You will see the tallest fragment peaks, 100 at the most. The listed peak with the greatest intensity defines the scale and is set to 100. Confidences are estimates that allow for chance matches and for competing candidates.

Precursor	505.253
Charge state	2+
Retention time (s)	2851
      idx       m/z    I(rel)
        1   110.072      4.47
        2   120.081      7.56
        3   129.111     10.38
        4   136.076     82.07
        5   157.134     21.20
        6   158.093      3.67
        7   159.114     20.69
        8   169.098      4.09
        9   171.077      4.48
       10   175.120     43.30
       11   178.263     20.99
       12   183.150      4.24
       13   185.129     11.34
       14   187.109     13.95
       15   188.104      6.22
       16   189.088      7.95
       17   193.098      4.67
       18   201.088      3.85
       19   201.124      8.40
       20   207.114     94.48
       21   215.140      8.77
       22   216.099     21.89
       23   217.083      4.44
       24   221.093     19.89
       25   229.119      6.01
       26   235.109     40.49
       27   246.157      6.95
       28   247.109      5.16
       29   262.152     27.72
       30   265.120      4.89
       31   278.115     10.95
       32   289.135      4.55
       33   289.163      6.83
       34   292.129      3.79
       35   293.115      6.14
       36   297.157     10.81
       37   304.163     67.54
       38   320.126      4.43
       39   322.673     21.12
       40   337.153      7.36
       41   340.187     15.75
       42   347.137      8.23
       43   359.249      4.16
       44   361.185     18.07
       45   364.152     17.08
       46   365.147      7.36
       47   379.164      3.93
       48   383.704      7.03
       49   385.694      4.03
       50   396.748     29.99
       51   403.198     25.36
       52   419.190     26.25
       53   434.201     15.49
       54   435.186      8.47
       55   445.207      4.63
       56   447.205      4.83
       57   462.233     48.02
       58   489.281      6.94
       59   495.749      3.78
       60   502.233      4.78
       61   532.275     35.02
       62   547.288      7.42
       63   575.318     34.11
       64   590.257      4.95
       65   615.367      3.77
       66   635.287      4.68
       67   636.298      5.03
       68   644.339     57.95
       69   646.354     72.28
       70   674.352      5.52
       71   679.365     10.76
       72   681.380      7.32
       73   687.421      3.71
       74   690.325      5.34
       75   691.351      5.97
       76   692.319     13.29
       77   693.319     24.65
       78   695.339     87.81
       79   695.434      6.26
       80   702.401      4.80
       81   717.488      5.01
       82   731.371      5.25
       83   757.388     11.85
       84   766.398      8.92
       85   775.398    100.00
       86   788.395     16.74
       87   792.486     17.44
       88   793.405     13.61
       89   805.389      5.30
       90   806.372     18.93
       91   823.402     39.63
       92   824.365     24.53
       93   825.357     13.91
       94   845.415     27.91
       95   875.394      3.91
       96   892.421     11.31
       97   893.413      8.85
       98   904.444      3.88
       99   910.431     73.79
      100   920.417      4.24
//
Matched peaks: imm(Y) (136.076), y1-NH3 (158.093), y1 (175.120), a2 (207.114), b2 (235.109), y2 (304.163), y3 (361.185), b3 (364.152), b4 (435.186), y4-NH3 (445.207), y4 (462.233), y5 (575.318), y6 (646.354), y7-H2O (757.388), y7 (775.398)
Sequence: AYEAITGER (high, 99%)
PTMs: none
Theoretical neutral mass: 1008.4876 Da
Backbone bonds with an ion: 7 of 8
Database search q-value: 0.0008
Species: Rhizobium etli
Precursor neutral mass: 1008.491 Da
Looks chimeric with: VSQYLDER, charge 2, m/z 505.25; its peaks: b2 (187.109), y3 (419.190), y4 (532.275), y5 (695.339), y6 (823.402), y7 (910.431)

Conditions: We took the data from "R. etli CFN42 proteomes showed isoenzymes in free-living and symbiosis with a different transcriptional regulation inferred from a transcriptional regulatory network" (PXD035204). The sample was taken from Rhizobium etli CFN 42. Experimental condition: strain: CFN42; material: bacteroids from root nodules; setting: symbiosis with Phaseolus vulgaris; time: 18 days post-inoculation. The sample was digested using trypsin. MS instrument: LTQ | fragmentation: HCD.